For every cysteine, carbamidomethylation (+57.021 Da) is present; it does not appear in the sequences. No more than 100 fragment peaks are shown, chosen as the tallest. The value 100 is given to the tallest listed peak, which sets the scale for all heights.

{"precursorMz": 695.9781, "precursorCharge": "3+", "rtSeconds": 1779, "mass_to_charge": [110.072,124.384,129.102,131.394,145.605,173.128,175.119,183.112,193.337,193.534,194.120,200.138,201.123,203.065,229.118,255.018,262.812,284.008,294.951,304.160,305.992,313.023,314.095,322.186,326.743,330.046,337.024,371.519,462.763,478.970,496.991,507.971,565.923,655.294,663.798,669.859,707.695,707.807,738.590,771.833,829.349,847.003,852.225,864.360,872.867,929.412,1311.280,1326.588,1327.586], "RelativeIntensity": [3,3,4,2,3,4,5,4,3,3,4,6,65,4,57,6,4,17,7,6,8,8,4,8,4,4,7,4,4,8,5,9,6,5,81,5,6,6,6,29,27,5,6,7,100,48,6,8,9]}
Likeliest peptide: N[+0.9840]LLSDSEPSGEEKEHEER
Probability correct: 0.90
Modified residues: deamidation on N1
Calculated monoisotopic mass: 2084.9134 Da
Mass error: -0.5 ppm
Protein: Protein FAM170A (FAM170A, A1A519)
Protein positions: 180-197
Species: Homo sapiens
Fragment matches:
* 872.867 = y(15)^2+
* 663.798 = y(11)^2+
* 201.123 = a(2)
* 229.118 = b(2)
* 929.412 = y(16)^2+
* 771.833 = y(13)^2+
* 829.349 = y(14)^2+
* 1327.586 = y(11) isotope
* 1326.588 = y(11)
* 304.160 = y(2)
* 175.119 = y(1)
* 203.065 = internal SD
* 110.072 = H immonium

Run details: The sample under study is from Homo sapiens. Protein cleavage by trypsin. Precursor fragmentation: HCD.